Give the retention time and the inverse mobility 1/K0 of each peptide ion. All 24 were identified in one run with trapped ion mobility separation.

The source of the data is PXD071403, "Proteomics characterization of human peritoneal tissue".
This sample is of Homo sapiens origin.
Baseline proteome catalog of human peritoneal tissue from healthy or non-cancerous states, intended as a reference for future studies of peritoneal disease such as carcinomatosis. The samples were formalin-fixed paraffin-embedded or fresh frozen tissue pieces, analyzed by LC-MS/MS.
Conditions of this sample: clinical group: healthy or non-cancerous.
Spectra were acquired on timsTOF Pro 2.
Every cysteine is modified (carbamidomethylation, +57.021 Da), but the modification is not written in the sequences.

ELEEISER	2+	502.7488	31.0	0.832
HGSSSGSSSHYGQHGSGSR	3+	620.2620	3.2	0.866
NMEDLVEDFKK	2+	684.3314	68.2	0.999
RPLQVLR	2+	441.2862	24.3	0.801
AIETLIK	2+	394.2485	42.7	0.763
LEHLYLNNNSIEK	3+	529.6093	43.3	0.808
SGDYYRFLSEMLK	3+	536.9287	82.9	0.780
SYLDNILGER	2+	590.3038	74.8	0.898
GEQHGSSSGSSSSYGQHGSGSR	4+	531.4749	8.6	0.824
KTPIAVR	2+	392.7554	15.9	0.762
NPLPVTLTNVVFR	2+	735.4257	81.4	1.023
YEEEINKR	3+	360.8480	17.0	0.724
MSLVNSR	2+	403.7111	27.5	0.765
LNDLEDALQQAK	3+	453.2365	51.6	0.786
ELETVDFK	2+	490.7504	46.1	0.813
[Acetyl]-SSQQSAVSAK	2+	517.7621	18.2	0.856
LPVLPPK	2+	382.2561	39.3	0.736
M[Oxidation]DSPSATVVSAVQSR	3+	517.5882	48.5	0.850
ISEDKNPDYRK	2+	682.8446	14.0	0.966
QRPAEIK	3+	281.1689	6.1	0.665
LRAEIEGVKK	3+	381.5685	20.2	0.717
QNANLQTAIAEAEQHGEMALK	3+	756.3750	77.2	1.035
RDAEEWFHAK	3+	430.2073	34.7	0.761
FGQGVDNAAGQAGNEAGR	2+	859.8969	32.0	1.055